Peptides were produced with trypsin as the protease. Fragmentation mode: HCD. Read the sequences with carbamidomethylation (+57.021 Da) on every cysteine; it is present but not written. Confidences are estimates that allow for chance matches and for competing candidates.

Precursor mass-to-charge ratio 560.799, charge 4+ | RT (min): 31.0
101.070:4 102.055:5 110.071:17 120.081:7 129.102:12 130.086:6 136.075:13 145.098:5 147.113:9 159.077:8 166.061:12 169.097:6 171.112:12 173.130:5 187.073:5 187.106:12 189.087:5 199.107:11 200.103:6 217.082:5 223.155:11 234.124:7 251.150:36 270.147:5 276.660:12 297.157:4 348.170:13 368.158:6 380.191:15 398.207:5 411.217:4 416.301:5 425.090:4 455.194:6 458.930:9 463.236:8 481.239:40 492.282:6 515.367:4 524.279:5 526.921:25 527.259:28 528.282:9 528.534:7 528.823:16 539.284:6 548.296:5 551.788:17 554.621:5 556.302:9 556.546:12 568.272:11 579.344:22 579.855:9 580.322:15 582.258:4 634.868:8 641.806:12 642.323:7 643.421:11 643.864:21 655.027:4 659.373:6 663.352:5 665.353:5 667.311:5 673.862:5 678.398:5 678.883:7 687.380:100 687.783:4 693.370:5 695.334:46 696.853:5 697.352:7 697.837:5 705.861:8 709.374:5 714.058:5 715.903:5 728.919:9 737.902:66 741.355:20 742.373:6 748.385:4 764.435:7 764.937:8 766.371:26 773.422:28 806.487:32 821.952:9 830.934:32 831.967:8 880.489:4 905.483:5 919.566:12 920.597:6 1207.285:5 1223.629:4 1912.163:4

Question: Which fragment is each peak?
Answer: 147.113 y1 | 416.301 y3 | 515.367 y4 | 643.421 y5 | 806.487 y6 | 919.566 y7 | 528.823 y8^2 | 579.344 y9^2 | 643.864 y10^2 | 687.380 y11^2 | 737.902 y12^2 | 773.422 y13^2 | 830.934 y14^2 | 251.150 b2 | 380.191 b3 | 481.239 b4 | 695.334 b6 | 348.170 b6^2 | 766.371 b7 | 129.102 y1-H2O | 130.086 y1-NH3 | 223.155 a2 | 556.546 prec-NH3^4 | 159.077 internal-DA-CO | 187.073 internal-DA | 189.087 internal-TS | 217.082 internal-SE | 368.158 internal-HET | 101.070 imm Q | 102.055 imm E | 110.071 imm H | 136.075 imm Y

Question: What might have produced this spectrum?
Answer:
#1 LHETVDATSETHIYQVRLK - high, 99%